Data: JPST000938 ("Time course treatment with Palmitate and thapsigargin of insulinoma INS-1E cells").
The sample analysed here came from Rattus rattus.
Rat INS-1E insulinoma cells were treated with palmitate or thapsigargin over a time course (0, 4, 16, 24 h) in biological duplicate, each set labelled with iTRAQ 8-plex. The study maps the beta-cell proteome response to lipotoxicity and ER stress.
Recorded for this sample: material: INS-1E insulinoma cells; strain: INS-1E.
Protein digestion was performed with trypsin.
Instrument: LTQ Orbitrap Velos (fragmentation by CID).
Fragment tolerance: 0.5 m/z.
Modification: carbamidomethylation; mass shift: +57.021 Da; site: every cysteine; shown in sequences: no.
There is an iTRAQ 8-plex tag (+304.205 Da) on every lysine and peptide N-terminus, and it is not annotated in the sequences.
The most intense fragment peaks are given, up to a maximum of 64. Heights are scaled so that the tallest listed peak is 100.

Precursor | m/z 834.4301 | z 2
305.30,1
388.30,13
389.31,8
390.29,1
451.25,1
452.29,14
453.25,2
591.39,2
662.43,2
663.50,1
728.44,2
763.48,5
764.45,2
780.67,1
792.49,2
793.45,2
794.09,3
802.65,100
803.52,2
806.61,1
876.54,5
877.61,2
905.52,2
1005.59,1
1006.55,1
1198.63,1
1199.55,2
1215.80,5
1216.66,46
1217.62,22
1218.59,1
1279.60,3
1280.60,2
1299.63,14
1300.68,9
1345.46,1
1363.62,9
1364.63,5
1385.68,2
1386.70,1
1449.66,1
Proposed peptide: M[Oxidation]PNEITSADTIR [99%]
Modified residues: oxidation on M1
Formula: C62[13C]7H118N19[15N]O25S
Calculated monoisotopic mass: 1666.8503 Da
Mass error: -2.8 ppm
Share of listed intensity explained: 42%
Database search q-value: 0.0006
Residues the ladder does not order: P2-E4, T6-D9, T10-R12
Annotation: y3 = 389.31, y7 = 763.48, y8 = 876.54, y11 = 1216.66, b1 = 452.29, b5 = 905.52, b9 = 1279.60, b10-NH3 = 1363.62, y3 isotope = 390.29, b1 isotope = 453.25, y11 isotope = 1217.62, b9 isotope = 1280.60, b10-NH3 isotope = 1364.63